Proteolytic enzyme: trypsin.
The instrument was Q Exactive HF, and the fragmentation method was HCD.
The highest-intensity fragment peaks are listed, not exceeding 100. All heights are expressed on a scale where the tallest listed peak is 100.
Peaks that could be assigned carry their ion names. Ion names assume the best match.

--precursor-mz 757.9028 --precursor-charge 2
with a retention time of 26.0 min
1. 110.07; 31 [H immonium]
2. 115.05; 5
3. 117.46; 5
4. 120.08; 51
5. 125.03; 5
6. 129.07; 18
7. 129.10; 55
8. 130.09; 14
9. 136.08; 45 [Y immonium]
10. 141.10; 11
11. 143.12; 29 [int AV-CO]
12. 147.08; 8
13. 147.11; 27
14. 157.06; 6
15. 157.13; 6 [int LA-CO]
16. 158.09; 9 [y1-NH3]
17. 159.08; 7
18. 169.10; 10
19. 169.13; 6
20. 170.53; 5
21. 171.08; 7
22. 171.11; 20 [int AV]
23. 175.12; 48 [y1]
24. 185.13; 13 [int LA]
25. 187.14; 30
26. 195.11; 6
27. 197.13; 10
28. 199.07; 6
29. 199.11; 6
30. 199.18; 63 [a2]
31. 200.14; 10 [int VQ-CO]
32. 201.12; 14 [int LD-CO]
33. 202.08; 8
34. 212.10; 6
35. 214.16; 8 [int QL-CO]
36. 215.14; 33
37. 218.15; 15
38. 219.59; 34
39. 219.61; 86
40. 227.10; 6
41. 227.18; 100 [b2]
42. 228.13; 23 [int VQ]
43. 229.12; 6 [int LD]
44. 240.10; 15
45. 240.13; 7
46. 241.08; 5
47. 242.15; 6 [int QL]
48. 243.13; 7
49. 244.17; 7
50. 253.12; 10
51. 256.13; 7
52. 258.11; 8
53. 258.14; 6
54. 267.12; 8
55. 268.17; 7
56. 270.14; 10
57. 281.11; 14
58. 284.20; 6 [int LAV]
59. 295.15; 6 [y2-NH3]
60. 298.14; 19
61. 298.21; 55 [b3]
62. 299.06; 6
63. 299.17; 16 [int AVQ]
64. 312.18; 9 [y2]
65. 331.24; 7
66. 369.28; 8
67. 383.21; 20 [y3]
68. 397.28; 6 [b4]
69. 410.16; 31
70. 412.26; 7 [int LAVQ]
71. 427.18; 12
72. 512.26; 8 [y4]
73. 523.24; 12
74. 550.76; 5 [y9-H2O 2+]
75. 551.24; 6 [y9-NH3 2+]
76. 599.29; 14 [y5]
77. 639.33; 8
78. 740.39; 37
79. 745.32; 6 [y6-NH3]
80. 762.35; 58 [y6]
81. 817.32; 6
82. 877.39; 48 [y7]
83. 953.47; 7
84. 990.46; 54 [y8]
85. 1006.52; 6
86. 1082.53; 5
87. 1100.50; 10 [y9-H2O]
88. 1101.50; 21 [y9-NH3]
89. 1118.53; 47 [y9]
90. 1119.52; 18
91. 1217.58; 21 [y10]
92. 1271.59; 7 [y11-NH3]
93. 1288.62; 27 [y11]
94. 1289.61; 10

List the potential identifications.
ILAVQLDYSEAHR
Probability: 0.99

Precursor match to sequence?
theoretical_mz=757.9017; error=+1.4 ppm.